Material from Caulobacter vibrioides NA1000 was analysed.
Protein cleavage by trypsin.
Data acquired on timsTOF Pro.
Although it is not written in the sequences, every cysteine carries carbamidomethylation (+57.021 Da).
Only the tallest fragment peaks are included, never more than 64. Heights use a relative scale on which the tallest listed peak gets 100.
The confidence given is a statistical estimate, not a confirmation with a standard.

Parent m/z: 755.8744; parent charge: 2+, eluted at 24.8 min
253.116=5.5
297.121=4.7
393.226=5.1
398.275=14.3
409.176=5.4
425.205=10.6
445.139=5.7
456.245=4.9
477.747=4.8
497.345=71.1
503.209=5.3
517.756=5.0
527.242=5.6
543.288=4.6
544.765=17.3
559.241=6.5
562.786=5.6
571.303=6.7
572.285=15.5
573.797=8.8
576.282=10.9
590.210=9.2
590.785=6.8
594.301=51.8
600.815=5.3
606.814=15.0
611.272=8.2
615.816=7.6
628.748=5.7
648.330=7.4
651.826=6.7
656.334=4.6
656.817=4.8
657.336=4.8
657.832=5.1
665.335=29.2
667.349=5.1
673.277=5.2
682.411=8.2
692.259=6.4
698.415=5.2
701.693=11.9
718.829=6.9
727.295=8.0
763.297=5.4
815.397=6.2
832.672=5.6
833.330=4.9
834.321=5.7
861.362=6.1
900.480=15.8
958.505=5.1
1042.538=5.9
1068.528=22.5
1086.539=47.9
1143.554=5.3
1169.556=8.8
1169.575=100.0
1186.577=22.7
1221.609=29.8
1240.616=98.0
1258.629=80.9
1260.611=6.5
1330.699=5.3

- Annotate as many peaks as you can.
  253.116 is y2 | 425.205 is y4 | 611.272 is y6 | 398.275 is b4 | 497.345 is b5 | 698.415 is b7 | 393.226 is b8^2 | 900.480 is b9 | 1086.539 is b11 | 594.301 is b12^2 | 1258.629 is b13 | 665.335 is b14^2 | 1068.528 is b11-18 | 1169.575 is b12-18 | 1240.616 is b13-18 | 656.334 is b14-18^2 | 656.817 is b14-17^2

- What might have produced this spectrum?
  KGVLVSNSDGETAAY 99%

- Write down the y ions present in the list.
  y2, y4 and y6.

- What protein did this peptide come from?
  Large ribosomal subunit assembly factor BipA (bipA, A0A0H3C6J8), residues 491 to 505.

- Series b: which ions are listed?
  b4, b5, b7, b8, b9, b11, b12, b13 and b14.

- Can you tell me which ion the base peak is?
  Ion b12-18 is the peak at m/z 1169.575: the first 12 residues (KGVLVSNSDGET), charge 1+ after loss of water.